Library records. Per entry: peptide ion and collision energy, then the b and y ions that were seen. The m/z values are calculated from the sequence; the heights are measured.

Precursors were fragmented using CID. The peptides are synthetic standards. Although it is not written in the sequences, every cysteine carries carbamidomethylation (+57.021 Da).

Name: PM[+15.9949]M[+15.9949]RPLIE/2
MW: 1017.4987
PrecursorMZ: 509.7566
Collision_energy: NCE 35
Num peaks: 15
148.060 20 y1
245.095 80 b2
261.145 60 y2
379.688 320 b6++
387.713 10 y6++
392.131 20 b3
436.230 999 b7++
461.230 40 y7++
471.281 90 y4
548.232 80 b4
627.382 40 y5
758.369 120 b6
774.418 160 y6
871.453 50 b7
921.453 40 y7

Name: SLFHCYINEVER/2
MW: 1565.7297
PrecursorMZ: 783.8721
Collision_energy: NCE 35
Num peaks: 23
304.162 20 y2
403.230 60 y3
461.218 10 b7++
485.251 120 b4
532.273 50 y4
541.750 30 y8++
582.761 10 b9++
610.280 859 y9++
645.281 220 b5
646.315 290 y5
683.814 559 y10++
740.356 40 y11++
759.400 210 y6
808.345 80 b6
921.429 130 b7
922.463 549 y7
1035.472 40 b8
1082.494 999 y8
1164.514 70 b9
1219.552 210 y9
1263.583 50 b10
1366.621 40 y10
1392.625 60 b11

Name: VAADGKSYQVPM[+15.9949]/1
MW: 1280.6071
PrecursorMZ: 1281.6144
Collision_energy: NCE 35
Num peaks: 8
542.293 40 b6
629.325 10 b7
792.389 30 b8
920.447 90 b9
925.445 70 y8
1019.516 999 b10
1111.509 10 y10
1116.568 40 b11

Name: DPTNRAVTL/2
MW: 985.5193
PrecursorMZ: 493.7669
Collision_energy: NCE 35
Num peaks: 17
213.087 20 b2
233.150 539 y2
314.135 40 b3
328.162 10 b6++
332.218 40 y3
377.696 100 b7++
387.727 70 y7++
403.255 20 y4
428.178 579 b4
436.253 80 y8++
559.356 30 y5
584.279 50 b5
655.316 90 b6
673.399 70 y6
754.384 999 b7
774.447 50 y7
855.432 140 b8

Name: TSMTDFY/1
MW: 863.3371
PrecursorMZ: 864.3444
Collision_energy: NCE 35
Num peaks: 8
320.127 24 b3
329.150 59 y2
421.175 71 b4
444.177 12 y3
536.202 369 b5
545.224 95 y4
676.265 131 y5
683.271 999 b6

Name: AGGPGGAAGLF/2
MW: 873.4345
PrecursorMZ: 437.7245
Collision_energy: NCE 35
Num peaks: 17
129.066 10 b2
166.086 579 y1
186.087 40 b3
279.170 60 y2
283.140 20 b4
336.192 290 y3
340.162 140 b5
397.183 190 b6
407.229 350 y4
468.220 330 b7
478.266 180 y5
535.287 150 y6
539.257 430 b8
592.309 30 y7
596.279 90 b9
689.362 100 y8
709.363 999 b10

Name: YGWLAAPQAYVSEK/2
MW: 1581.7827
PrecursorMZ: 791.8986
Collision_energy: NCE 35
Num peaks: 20
363.187 60 y3
407.171 150 b3
462.256 30 y4
520.255 120 b4
591.293 200 b5
625.319 30 y5
662.330 490 b6
681.856 70 y12++
696.356 20 y6
759.382 20 b7
824.415 10 y7
887.441 10 b8
921.468 999 y8
958.478 20 b9
992.505 599 y9
1063.542 500 y10
1121.542 40 b10
1176.626 160 y11
1220.610 70 b11
1436.684 10 b13

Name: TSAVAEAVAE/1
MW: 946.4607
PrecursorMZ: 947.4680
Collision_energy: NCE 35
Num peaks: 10
359.193 10 b4
430.230 40 b5
518.246 30 y5
559.272 50 b6
589.283 40 y6
630.309 310 b7
688.351 50 y7
729.378 999 b8
759.388 30 y8
800.415 789 b9

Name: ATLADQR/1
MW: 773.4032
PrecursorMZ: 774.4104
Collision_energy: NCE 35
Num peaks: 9
286.176 150 b3
303.178 999 y2
357.213 20 b4
418.204 10 y3
472.240 50 b5
489.242 20 y4
600.299 20 b6
602.326 30 y5
703.373 10 y6